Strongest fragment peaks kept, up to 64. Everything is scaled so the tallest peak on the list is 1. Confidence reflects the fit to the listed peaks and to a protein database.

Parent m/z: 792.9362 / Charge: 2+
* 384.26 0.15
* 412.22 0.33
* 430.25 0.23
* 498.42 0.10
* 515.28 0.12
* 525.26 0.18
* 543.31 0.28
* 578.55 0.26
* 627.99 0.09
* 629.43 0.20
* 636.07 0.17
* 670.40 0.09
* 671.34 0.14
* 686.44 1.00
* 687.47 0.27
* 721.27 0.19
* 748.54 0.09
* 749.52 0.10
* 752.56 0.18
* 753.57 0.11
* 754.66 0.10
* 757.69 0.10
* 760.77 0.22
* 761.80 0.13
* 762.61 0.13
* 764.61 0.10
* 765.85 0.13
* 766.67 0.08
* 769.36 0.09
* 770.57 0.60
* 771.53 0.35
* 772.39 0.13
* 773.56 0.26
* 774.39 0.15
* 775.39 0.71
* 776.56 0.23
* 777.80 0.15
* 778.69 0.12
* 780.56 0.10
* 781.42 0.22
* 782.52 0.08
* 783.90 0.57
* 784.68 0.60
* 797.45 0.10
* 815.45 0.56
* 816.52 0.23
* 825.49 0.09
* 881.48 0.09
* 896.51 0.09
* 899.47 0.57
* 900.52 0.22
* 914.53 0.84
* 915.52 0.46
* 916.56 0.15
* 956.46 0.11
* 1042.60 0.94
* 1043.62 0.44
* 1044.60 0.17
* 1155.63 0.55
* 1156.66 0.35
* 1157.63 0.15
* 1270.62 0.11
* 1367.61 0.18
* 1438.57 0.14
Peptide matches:
1. SGGLDIKVEGPNSIAK | 99%
Mods: none | Chemical formula: C68H117N19O24 | Calculated monoisotopic mass: 1583.8519 Da | Precursor error: +3.8 ppm | Bond coverage: 9 of 15 | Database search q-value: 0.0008 | Neutral mass: 1583.858 Da | Stretches of unproven order: G2-L4, P11-I14, A15-K16
Annotated peaks:
629.43	y6
686.44	y7 +G
815.45	y8 +E
914.53	y9 +V
1042.60	y10 +K
1155.63	y11 +I
578.55	y11^2
1270.62	y12 +D
636.07	y12^2
749.52	y15^2 +GGL
430.25	b5
543.31	b6 +I
671.34	b7 +K
770.57	b8 +V
899.47	b9 +E
956.46	b10 +G
1367.61	b14
797.45	y8-H2O
896.51	y9-H2O
412.22	b5-H2O
525.26	b6-H2O
752.56	b8-H2O
881.48	b9-H2O
515.28	a6 or y5-NH3
783.90	precursor-H2O^2
687.47	y7+i
771.53	b8+i
816.52	y8+i
900.52	b9+i
915.52	y9+i
1043.62	y10+i
1156.66	y11+i

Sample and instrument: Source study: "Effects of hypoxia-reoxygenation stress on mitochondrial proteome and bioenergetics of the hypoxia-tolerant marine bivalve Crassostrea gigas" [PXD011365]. The sample was prepared from Magallana gigas. Enzymatic digestion was performed using trypsin. Which fragmentation method? CID. Fragments were measured at unit resolution, so match them within 0.5 m/z.